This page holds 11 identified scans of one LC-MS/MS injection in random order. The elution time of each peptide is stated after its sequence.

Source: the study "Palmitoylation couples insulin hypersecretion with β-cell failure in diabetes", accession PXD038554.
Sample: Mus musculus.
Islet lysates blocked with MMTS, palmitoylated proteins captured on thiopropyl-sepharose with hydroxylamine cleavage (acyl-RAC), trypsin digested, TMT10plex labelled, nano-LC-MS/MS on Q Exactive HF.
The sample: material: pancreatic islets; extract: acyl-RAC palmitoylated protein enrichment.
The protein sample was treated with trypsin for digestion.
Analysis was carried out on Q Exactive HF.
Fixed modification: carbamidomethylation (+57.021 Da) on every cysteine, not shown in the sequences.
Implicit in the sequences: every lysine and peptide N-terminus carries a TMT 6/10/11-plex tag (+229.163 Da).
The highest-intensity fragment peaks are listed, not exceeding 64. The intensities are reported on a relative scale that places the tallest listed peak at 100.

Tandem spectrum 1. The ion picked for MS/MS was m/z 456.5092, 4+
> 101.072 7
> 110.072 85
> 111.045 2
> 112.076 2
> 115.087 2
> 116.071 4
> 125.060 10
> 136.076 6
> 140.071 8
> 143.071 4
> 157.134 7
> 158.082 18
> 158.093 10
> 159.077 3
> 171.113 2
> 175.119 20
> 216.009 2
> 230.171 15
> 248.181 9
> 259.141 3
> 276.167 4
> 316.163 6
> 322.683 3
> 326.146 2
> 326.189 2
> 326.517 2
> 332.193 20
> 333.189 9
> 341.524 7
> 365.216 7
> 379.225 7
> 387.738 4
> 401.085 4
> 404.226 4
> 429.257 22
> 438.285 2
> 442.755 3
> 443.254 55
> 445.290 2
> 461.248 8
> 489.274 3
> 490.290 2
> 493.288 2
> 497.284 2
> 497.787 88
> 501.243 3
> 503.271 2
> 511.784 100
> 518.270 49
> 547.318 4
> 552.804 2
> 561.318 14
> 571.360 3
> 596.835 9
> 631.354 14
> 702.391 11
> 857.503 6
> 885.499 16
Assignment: ERELQHVALGGAGTR
Confidence in the match: 0.99
What each peak is:
511.784 → b6^2
110.072 → imm. H
443.254 → b5^2
518.270 → y6
175.119 → y1
885.499 → b5
230.171 → whole tag
631.354 → y7
561.318 → b7^2
702.391 → y8
158.093 → y1-NH3
596.835 → b8^2
333.189 → y3
461.248 → y5
101.072 → imm. Q
341.524 → b6^3
379.225 → b4^2
857.503 → a5
316.163 → y3-NH3
276.167 → y2
404.226 → y4
259.141 → y2-NH3
159.077 → GT internal
322.683 → b3^2
501.243 → y6-NH3
503.271 → b6-NH3^2
552.804 → b7-NH3^2
171.113 → VA internal
RT (min): 68.2

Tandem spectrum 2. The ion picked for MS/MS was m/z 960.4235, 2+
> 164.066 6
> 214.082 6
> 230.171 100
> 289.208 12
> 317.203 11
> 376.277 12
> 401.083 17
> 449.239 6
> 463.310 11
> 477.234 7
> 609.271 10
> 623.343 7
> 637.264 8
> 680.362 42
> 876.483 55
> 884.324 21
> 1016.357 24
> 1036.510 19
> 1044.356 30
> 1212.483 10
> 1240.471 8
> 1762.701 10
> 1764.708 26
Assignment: SCCSCCPVGCSK
Confidence in the match: 0.99
What each peak is:
230.171 → whole tag
876.483 → y6
680.362 → y4
1044.356 → b6
884.324 → b5
1036.510 → y7
289.208 → a1
376.277 → y1
317.203 → b1
463.310 → y2
1212.483 → a8
609.271 → a3
637.264 → b3
1240.471 → b8
623.343 → y3
477.234 → b2
449.239 → a2
RT (min): 63.4

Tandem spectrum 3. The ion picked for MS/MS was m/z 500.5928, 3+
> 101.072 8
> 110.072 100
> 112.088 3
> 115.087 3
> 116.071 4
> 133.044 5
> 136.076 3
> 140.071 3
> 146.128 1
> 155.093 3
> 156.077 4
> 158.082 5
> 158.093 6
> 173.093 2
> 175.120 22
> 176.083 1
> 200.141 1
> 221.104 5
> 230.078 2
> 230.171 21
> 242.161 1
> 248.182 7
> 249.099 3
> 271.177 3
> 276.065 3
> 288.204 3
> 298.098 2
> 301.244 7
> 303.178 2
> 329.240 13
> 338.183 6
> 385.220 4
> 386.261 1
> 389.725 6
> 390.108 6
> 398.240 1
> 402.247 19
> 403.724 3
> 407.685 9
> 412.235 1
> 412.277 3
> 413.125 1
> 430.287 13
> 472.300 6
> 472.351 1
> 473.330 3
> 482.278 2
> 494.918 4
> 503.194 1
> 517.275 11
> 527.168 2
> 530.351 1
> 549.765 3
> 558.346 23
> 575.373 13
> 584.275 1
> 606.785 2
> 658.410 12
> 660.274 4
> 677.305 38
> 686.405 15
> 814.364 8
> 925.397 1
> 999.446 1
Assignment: VTAGQHCDNLR
Confidence in the match: 0.99
What each peak is:
110.072 → imm. H
677.305 → y5
558.346 → b4
175.120 → y1
230.171 → whole tag
402.247 → y3
686.405 → b5
430.287 → b2
329.240 → b1
658.410 → a5
517.275 → y4
407.685 → y6^2
101.072 → imm. Q
814.364 → y6
301.244 → a1
158.093 → y1-NH3
390.108 → CDN internal
133.044 → imm. C(cam)
660.274 → y5-NH3
494.918 → prec-NH3^3
385.220 → y3-NH3
473.330 → a3
288.204 → y2
549.765 → b8^2
403.724 → b6-NH3^2
412.277 → b2-H2O
112.088 → imm. R-NH3
271.177 → y2-NH3
276.065 → CD internal
298.098 → HC internal
527.168 → HCDN internal
230.078 → DN internal
173.093 → TA internal
606.785 → b9^2
999.446 → y8
412.235 → b6^2
503.194 → CDNL internal
413.125 → HCD internal
530.351 → a4
925.397 → y7-NH3
RT (min): 36.5

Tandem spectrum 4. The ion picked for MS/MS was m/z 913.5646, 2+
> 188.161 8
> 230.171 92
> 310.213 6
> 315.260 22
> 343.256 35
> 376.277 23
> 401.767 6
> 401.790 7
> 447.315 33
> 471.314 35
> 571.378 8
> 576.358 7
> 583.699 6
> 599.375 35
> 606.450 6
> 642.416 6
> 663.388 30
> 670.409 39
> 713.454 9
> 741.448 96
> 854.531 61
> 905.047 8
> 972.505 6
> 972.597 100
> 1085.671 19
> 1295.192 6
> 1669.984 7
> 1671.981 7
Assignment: LQQAALPIVSEAK
Confidence in the match: 0.99
What each peak is:
972.597 → y7
741.448 → b5
230.171 → whole tag
854.531 → b6
670.409 → b4
471.314 → b2
599.375 → b3
343.256 → b1
447.315 → y2
663.388 → y4
376.277 → y1
315.260 → a1
1085.671 → y8
713.454 → a5
571.378 → a3
905.047 → prec-NH3^2
576.358 → y3
642.416 → a4
310.213 → PIV internal
RT (min): 160.4

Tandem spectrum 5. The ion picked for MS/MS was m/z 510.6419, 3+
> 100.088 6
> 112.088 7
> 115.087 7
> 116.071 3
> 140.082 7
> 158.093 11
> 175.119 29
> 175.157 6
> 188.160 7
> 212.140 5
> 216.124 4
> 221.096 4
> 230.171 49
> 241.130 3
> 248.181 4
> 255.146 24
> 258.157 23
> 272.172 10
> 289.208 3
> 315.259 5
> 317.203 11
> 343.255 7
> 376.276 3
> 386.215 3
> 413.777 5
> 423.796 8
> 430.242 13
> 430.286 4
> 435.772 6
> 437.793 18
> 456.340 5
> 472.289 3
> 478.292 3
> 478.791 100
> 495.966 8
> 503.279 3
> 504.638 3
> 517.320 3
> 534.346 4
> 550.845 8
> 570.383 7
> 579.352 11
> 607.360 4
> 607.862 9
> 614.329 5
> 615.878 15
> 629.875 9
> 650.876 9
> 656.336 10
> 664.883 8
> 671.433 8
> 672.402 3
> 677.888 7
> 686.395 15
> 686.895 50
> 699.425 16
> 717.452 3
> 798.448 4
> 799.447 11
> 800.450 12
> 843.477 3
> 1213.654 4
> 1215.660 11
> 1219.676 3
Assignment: SISKPEGTPR
Confidence in the match: 0.99
What each peak is:
230.171 → whole tag
175.119 → y1
255.146 → y2-NH3
437.793 → b4^2
430.242 → y4
579.352 → b7^2
317.203 → b1
158.093 → y1-NH3
272.172 → y2
656.336 → y6
629.875 → b8^2
550.845 → b6^2
112.088 → imm. R-NH3
607.360 → y9^2
430.286 → b2
289.208 → a1
504.638 → prec-H2O^3
517.320 → b3
RT (min): 65.2

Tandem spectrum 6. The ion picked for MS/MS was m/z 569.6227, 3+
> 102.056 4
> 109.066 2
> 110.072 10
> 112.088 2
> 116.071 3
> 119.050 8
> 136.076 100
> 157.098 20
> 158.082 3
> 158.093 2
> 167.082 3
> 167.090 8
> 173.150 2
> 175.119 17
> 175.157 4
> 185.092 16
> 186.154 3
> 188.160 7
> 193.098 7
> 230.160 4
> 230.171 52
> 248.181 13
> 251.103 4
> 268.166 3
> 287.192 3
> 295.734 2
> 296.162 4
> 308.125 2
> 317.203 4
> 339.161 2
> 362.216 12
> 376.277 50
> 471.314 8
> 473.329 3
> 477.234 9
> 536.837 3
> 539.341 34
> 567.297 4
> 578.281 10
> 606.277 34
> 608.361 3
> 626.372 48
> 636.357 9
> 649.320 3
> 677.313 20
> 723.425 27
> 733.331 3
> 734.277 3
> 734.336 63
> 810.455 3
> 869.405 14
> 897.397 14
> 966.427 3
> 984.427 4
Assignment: SCEAGYSPSYK
Confidence in the match: 0.99
What each peak is:
136.076 → imm. Y
734.336 → b5
230.171 → whole tag
376.277 → y1
626.372 → y3
606.277 → b3
539.341 → y2
723.425 → y4
157.098 → SP-CO internal
677.313 → b4
185.092 → SP internal
869.405 → a6
897.397 → b6
362.216 → y4^2
578.281 → a3
477.234 → b2
102.056 → imm. E
251.103 → YS internal
984.427 → b7
317.203 → b1
649.320 → a4
966.427 → b7-H2O
608.361 → y3-H2O
810.455 → y5
167.082 → SP-H2O internal
308.125 → GYS internal
RT (min): 84.0

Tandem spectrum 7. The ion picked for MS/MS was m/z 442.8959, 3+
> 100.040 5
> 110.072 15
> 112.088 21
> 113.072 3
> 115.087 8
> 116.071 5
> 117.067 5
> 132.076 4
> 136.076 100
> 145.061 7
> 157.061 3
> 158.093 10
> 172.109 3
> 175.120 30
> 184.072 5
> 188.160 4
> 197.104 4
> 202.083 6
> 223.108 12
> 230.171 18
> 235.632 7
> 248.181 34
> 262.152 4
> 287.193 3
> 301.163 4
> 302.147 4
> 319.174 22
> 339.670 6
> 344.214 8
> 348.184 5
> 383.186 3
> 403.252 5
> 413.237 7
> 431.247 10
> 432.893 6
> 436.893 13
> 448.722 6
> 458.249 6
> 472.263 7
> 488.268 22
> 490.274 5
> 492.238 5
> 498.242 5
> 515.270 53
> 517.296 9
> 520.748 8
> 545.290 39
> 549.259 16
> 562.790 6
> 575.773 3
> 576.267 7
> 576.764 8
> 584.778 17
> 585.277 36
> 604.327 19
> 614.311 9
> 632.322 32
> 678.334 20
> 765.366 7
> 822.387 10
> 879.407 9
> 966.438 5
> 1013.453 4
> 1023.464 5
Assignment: GGSGGSYGRGSR
Confidence in the match: 0.99
What each peak is:
136.076 → imm. Y
515.270 → y5-NH3
545.290 → b5
632.322 → b6
175.120 → y1
319.174 → y3
488.268 → b4
112.088 → imm. R-NH3
678.334 → y6-NH3
604.327 → a6
230.171 → whole tag
436.893 → prec-H2O^3
431.247 → b3
158.093 → y1-NH3
822.387 → y8-NH3
614.311 → b6-H2O
879.407 → y9-NH3
517.296 → a5
344.214 → b2
520.748 → y11^2
145.061 → GS internal
413.237 → b3-H2O
765.366 → y7-NH3
448.722 → y9^2
458.249 → y4-NH3
202.083 → GSG internal
339.670 → y6-NH3^2
184.072 → GSG-H2O internal
966.438 → y10-NH3
348.184 → y6^2
117.067 → GS-CO internal
492.238 → y10^2
1023.464 → y11-NH3
403.252 → a3
302.147 → y3-NH3
262.152 → y2
301.163 → y3-H2O
383.186 → y7-NH3^2
287.193 → b1
RT (min): 9.9

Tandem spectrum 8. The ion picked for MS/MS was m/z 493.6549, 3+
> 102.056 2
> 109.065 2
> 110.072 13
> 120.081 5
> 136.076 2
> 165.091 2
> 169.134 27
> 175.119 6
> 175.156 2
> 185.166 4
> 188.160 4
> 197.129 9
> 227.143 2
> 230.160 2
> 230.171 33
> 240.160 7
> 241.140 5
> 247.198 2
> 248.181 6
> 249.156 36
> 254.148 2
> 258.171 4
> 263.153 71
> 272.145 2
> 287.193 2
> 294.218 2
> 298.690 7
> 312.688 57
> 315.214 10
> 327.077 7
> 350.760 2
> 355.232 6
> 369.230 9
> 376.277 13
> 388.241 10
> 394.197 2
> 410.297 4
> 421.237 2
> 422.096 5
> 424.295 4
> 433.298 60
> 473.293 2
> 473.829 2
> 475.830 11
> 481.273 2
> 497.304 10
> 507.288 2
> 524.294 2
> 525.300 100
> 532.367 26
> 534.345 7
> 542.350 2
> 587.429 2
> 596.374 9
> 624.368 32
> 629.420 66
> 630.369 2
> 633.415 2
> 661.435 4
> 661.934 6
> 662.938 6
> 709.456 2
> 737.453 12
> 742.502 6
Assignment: GTHVIIPVGK
Confidence in the match: 0.99
What each peak is:
525.300 → b3
263.153 → b3^2
629.420 → y4
433.298 → y2
312.688 → b4^2
230.171 → whole tag
624.368 → b4
169.134 → PV-CO internal
532.367 → y3
376.277 → y1
110.072 → imm. H
737.453 → b5
497.304 → a3
388.241 → b2
315.214 → y4^2
596.374 → a4
369.230 → b5^2
197.129 → PV internal
742.502 → y5
258.171 → y3-NH3^2
507.288 → b3-H2O
709.456 → a5
254.148 → b3-H2O^2
287.193 → b1
RT (min): 109.4

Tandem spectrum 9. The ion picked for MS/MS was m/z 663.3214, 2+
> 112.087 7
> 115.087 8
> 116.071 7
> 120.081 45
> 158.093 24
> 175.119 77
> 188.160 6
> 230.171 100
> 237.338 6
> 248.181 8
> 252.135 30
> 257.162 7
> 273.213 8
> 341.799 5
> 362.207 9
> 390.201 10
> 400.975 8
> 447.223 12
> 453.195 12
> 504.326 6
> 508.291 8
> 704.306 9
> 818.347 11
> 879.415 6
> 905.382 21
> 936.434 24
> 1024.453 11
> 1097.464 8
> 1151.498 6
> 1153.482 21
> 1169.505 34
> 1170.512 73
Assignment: CGPCNSFVR
Confidence in the match: 0.99
What each peak is:
230.171 → whole tag
175.119 → y1
120.081 → imm. F
158.093 → y1-NH3
936.434 → y8
905.382 → b6
447.223 → b2
818.347 → b5
390.201 → b1
362.207 → a1
704.306 → b4
508.291 → y4
112.087 → imm. R-NH3
257.162 → y2-NH3
879.415 → y7
RT (min): 72.1

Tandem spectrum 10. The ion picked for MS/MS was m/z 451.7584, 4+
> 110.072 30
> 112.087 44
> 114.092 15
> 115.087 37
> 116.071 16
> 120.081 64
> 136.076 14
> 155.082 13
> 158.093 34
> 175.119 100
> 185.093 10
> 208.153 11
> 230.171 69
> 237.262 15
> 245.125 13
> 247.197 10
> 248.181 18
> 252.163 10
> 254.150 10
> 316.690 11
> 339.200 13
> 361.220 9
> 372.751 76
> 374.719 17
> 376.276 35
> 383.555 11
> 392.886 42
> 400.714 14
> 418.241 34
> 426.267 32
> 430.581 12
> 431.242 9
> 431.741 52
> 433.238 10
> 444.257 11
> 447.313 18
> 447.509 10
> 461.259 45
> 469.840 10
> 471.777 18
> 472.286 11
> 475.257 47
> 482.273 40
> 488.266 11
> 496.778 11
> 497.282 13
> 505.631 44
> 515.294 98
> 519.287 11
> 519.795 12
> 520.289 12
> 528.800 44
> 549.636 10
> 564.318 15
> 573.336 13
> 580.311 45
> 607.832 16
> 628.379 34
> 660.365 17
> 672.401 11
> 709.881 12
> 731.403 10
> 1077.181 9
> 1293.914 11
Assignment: RGFSANSARLPGVSR
Confidence in the match: 0.99
What each peak is:
175.119 → y1
515.294 → y5
230.171 → whole tag
120.081 → imm. F
431.741 → b6^2
475.257 → b7^2
580.311 → b9-NH3^2
112.087 → imm. R-NH3
528.800 → y10^2
392.886 → b9^3
158.093 → y1-NH3
628.379 → y6
418.241 → y4
426.267 → b2-NH3
471.777 → y9^2
374.719 → b5^2
660.365 → b4-NH3
607.832 → y12^2
564.318 → y11^2
497.282 → y5-H2O
573.336 → b3-NH3
339.200 → b4^2
245.125 → y2-NH3
155.082 → PG internal
520.289 → y10-NH3^2
709.881 → y14^2
430.581 → b10^3
519.795 → y10-H2O^2
731.403 → b5-NH3
254.150 → PGV internal
361.220 → y3
RT (min): 76.4

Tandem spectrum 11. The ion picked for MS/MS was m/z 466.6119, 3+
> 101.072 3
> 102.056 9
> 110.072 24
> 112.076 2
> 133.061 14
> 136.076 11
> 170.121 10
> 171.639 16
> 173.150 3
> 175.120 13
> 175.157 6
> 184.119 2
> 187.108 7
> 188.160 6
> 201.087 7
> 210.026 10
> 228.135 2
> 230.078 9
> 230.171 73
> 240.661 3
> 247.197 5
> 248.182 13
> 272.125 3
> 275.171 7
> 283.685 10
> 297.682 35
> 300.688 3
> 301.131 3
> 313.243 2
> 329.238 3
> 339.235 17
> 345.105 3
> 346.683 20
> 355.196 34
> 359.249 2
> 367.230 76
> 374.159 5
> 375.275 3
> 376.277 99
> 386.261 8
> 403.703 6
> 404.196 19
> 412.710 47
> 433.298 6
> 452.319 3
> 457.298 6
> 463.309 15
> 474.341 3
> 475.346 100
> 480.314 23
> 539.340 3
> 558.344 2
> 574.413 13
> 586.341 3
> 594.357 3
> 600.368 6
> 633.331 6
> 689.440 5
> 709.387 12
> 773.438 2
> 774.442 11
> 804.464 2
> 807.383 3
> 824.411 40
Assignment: HLNDDVVK
Confidence in the match: 0.99
What each peak is:
475.346 → y2
376.277 → y1
367.230 → b1
230.171 → whole tag
412.710 → b5^2
824.411 → b5
297.682 → b3^2
355.196 → b4^2
110.072 → imm. H
480.314 → b2
346.683 → b4-NH3^2
404.196 → b5-NH3^2
339.235 → a1
574.413 → y3
709.387 → b4
230.078 → ND internal
403.703 → b5-H2O^2
689.440 → y4
807.383 → b5-NH3
345.105 → NDD internal
240.661 → b2^2
452.319 → a2
594.357 → b3
184.119 → b1^2
359.249 → y1-NH3
228.135 → LN internal
804.464 → y5
RT (min): 72.8